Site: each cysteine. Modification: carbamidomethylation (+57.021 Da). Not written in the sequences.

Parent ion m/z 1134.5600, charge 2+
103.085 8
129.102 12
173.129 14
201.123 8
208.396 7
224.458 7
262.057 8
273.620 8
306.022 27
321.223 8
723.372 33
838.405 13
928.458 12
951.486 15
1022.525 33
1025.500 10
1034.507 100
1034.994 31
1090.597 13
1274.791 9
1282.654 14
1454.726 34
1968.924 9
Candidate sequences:
- SIPDGSEKGDFIALDLGGSSFR (90%)
Elemental formula: C99H154N26O35
Calculated monoisotopic mass: 2267.1070 Da
Mass error: -0.7 ppm
Explained intensity: 63%
Residues the ladder does not order: S1-I2, P3-D4, G5-K8, G9-I12, L16-R22
Fragment matches:
  173.129 a2
  201.123 b2
  723.372 y7
  838.405 y8
  928.458 y18²⁺
  951.486 y9
  1022.525 y10
  1025.500 y20-H2O²⁺
  1034.507 y20²⁺
  1454.726 y14

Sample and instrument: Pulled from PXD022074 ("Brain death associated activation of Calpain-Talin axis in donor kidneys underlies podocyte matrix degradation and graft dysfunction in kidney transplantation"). Organism: Homo sapiens. Recorded for this sample: run type: fraction series; material: kidney cortex biopsy, pooled; fraction: gel slice 08. Digest: trypsin. Note that the instrument was Q Exactive HF.